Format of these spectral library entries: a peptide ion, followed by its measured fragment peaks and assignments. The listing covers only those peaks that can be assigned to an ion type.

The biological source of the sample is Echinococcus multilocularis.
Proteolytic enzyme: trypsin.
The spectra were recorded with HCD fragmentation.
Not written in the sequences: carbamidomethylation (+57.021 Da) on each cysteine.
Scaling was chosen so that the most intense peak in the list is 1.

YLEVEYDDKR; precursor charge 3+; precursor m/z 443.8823
102.055 (0.14) <imm(E)>
136.076 (1.00) <imm(Y)>
158.093 (0.04) <y1-NH3>
175.119 (0.24) <y1>
201.124 (0.26) <EV-CO internal>
211.108 (0.05) <EV-H2O internal>
215.139 (0.07) <LE-CO internal>
229.118 (0.08) <EV internal>
243.134 (0.08) <LE internal>
249.160 (0.26) <a2>
277.155 (0.04) <b2>
303.214 (0.34) <y2>
348.668 (0.04) <y5++>
404.185 (0.08) <y6-H2O++>
418.240 (0.08) <y3>
518.242 (0.07) <y8-H2O++>
533.269 (0.07) <y4>
696.331 (0.15) <y5>
807.362 (0.04) <y6-H2O>
825.373 (0.14) <y6>
924.435 (0.06) <y7>
Estimated confidence: 99%

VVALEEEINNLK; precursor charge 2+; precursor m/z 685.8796
102.055 (0.06) <imm(E)>
129.102 (0.27) <y1-H2O>
130.087 (0.09) <y1-NH3>
147.113 (0.14) <y1>
157.134 (0.28) <AL-CO internal>
171.114 (0.07) <VA internal>
171.149 (1.00) <a2>
185.129 (0.17) <AL internal>
199.144 (0.85) <b2>
215.139 (0.10) <LE-CO internal>
229.093 (0.06) <NN internal>
243.133 (0.11) <LE internal>
259.092 (0.07) <EE internal>
260.197 (0.06) <y2>
270.181 (0.52) <b3>
314.172 (0.06) <ALE internal>
342.175 (0.07) <INN internal>
374.241 (0.11) <y3>
388.136 (0.06) <EEE internal>
488.284 (0.23) <y4>
601.368 (0.17) <y5>
730.413 (0.16) <y6>
859.451 (0.29) <y7>
970.488 (0.06) <y8-H2O>
988.495 (0.29) <y8>
1101.580 (0.12) <y9>
1172.616 (0.28) <y10>
Estimated confidence: 99%

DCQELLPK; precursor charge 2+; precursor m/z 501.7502
70.066 (0.17) <imm(P)>
84.045 (0.06) <imm(E-H2O)>
84.081 (0.20) <imm(K-NH3)>
86.097 (0.65) <imm(L/I)>
88.040 (0.21) <a1>
101.071 (0.16) <imm(Q)>
101.108 (0.05) <imm(K)>
129.102 (0.33) <y1-H2O>
130.086 (0.16) <y1-NH3>
133.043 (0.05) <imm(C(cam))>
147.113 (0.48) <y1>
225.123 (0.49) <EL-H2O internal>
226.155 (0.18) <y2-H2O>
243.134 (0.44) <EL internal>
244.166 (1.00) <y2>
248.070 (0.09) <a2>
258.108 (0.15) <QE internal>
276.064 (0.14) <b2>
289.096 (0.04) <CQ internal>
353.181 (0.04) <QEL-H2O internal>
356.218 (0.06) <ELL internal>
357.250 (0.14) <y3>
371.193 (0.20) <QEL internal>
404.124 (0.04) <b3>
470.333 (0.05) <y4>
533.167 (0.11) <b4>
599.377 (0.06) <y5>
710.409 (0.08) <y6-NH3>
727.435 (0.10) <y6>
Estimated confidence: 99%

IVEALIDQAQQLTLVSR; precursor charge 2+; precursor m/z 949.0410
175.119 (0.25) <y1>
185.129 (0.16) <AL internal>
185.165 (0.46) <a2>
199.179 (0.09) <LI-CO internal>
201.087 (0.19) <EA internal>
201.123 (0.13) <VE-CO internal>
213.160 (0.56) <b2>
227.176 (0.13) <LI internal>
229.118 (0.23) <VE internal>
262.151 (0.50) <y2>
298.211 (0.10) <ALI internal>
300.155 (0.33) <VEA internal>
314.170 (0.30) <EAL internal>
342.202 (0.42) <b3>
361.219 (0.35) <y3>
385.247 (0.14) <a4>
413.240 (0.73) <b4>
427.253 (0.25) <EALI internal>
474.305 (0.22) <y4>
498.329 (0.16) <a5>
526.324 (0.37) <b5>
575.352 (0.29) <y5>
688.438 (0.18) <y6>
816.494 (0.24) <y7>
944.555 (0.36) <y8>
1015.588 (0.46) <y9>
1126.625 (0.17) <y10-NH3>
1143.647 (0.46) <y10>
1241.648 (0.11) <y11-NH3>
1258.673 (1.00) <y11>
1371.760 (0.57) <y12>
1484.841 (0.15) <y13>
Estimated confidence: 99%